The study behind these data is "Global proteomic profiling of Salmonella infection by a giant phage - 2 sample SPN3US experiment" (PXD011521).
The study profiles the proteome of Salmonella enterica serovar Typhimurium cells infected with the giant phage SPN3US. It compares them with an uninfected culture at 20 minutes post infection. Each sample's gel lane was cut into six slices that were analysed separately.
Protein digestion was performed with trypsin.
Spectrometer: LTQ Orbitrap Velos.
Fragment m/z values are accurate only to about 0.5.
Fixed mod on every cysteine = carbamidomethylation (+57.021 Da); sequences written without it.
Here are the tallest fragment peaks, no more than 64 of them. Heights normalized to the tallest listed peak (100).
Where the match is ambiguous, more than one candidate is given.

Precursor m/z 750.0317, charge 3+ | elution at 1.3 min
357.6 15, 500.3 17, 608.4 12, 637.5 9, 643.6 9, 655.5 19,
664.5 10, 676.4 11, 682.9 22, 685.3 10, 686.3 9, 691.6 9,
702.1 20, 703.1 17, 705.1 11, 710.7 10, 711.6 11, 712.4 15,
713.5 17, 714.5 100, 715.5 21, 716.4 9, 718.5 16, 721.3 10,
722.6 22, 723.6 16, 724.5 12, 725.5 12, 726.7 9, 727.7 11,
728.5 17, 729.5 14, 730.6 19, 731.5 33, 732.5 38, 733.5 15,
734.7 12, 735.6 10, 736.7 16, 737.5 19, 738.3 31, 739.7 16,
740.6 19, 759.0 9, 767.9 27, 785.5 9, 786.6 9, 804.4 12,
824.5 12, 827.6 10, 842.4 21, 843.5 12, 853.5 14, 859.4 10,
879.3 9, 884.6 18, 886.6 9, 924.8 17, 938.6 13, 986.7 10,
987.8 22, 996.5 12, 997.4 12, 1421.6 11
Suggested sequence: SAATMDVQSAADDTGLPMLVVR, probability 90%
Precursor mass error: -6.3 ppm | Backbone bonds with an ion: 7 of 21 | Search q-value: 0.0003 | Precursor neutral mass: 2247.073 Da
Marked peaks: y11^2 = 608.4 | b7 = 676.4 | b14^2 = 682.9 | b15^2 = 711.6 | y6 = 714.5 | y6 M+1 = 715.5 | b16-H2O^2 = 759.0 | b16^2 = 767.9 | b8 = 804.4 | y7 = 827.6 | y8 = 884.6 | b19^2 = 938.6 | b15 = 1421.6